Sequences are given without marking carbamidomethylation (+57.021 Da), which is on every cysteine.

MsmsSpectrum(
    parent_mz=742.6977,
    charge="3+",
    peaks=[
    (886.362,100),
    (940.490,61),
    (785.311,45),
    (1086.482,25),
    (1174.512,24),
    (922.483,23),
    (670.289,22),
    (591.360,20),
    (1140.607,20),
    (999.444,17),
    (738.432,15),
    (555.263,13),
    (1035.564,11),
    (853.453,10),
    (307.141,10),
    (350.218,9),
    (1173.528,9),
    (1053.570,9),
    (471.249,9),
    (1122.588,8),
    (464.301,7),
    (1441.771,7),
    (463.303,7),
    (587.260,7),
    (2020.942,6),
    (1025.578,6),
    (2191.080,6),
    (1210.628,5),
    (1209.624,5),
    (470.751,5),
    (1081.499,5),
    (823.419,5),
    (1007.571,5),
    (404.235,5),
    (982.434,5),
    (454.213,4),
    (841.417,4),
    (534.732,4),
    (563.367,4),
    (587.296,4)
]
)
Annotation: 307.14 -> y2, 350.22 -> b3, 454.21 -> y3, 463.30 -> b4, 470.75 -> b8++, 534.73 -> y9-H2O++, 555.26 -> y4, 563.37 -> a5, 587.26 -> y10++, 591.36 -> b5, 670.29 -> y5, 738.43 -> b6, 785.31 -> y6, 853.45 -> b7, 886.36 -> y7, 922.48 -> b8-H2O, 940.49 -> b8, 982.43 -> y8-NH3, 999.44 -> y8, 1025.58 -> a9, 1035.56 -> b9-H2O, 1053.57 -> b9, 1086.48 -> y9, 1122.59 -> b10-H2O, 1140.61 -> b10, 1173.53 -> y10, 1209.62 -> b11-H2O, 1210.63 -> b11-NH3, 1441.77 -> b13
Match: VIHLQFN(deam)SISSLTDDTFCK
Conf.: 99%
PTMs: deamidation on N7
Formula: C98H152N24O33S
Monoisotopic mass: 2225.0674 Da
Error: +1.7 ppm
Matched intensity: 86%
Backbone bonds with an ion: 15 of 18
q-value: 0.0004
Protein's organism: Mus musculus
Precursor neutral mass: 2225.071 Da
Residues the ladder does not order: V1-H3, C18-K19

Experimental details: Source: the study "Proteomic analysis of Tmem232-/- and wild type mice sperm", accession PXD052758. The biological material was derived from Mus musculus. Sample details: material: sperm from caudal epididymis; time: 8 weeks old; multiplexed genotypes: Tmem232 knockout and wild type. The protease here was trypsin. MS instrument: timsTOF Pro. Note that fragments of known charge are reported as if singly charged.